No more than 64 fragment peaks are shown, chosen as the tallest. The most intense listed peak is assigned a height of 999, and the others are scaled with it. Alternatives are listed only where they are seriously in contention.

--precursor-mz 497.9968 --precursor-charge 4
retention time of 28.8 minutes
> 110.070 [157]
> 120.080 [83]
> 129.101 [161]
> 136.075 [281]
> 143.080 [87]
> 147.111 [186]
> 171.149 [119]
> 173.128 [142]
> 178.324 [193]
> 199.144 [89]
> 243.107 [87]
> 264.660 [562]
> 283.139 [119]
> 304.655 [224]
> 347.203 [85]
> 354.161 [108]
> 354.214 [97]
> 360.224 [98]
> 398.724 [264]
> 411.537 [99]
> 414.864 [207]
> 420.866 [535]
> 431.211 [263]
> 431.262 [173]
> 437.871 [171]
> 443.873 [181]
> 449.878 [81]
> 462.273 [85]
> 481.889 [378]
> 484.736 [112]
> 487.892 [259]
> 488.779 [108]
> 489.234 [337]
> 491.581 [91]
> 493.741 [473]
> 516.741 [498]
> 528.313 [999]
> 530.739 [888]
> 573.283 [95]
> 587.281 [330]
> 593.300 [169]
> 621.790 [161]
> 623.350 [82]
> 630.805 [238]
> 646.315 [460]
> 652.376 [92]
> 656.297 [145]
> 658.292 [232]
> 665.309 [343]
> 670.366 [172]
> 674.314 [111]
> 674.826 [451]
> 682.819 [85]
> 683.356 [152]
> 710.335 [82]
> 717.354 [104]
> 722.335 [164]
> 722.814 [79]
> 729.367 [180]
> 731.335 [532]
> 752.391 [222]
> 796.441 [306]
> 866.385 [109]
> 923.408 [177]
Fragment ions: 528.313 -> y5 | 530.739 -> b9++ | 264.660 -> y5++ | 420.866 -> b11+++ | 731.335 -> b13++ | 493.741 -> p-NH3++++ | 665.309 -> b12-H2O++ | 587.281 -> b10++ | 487.892 -> b13+++ | 630.805 -> b11++ | 658.292 -> b5 | 147.111 -> y1 | 923.408 -> b8 | 431.262 -> y4 | 722.335 -> b13-H2O++ | 621.790 -> b11-H2O++ | 129.101 -> y1-H2O | 110.070 -> imm H | 283.139 -> internal-NPA | 674.314 -> b12++ | 866.385 -> b7 | 354.161 -> b9+++ | 360.224 -> y3 | 573.283 -> y16+++ | 449.878 -> b12+++ | 722.814 -> b13-NH3++
First choice: DRWAEAHGHLSSNPANVK
Certainty: 99%
Precursor error: -1.6 ppm
Matched intensity: 51%
Source protein: Acyltransferase ChoActase/COT/CPT (FGENESH: predicted gene_10.16, A0A0K3CK59)
Location: 312-329
Organism: Rhodotorula toruloides
Precursor neutral mass: 1987.958 Da

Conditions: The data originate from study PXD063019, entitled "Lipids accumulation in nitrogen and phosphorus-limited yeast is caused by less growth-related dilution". The study's record names Yarrowia lipolytica and Rhodotorula toruloides. Conditions of this sample: strain: IFO0880; material: cells; method: label-free data-dependent acquisition, Orbitrap Fusion Lumos. Protein cleavage by trypsin. Fragmentation method: HCD.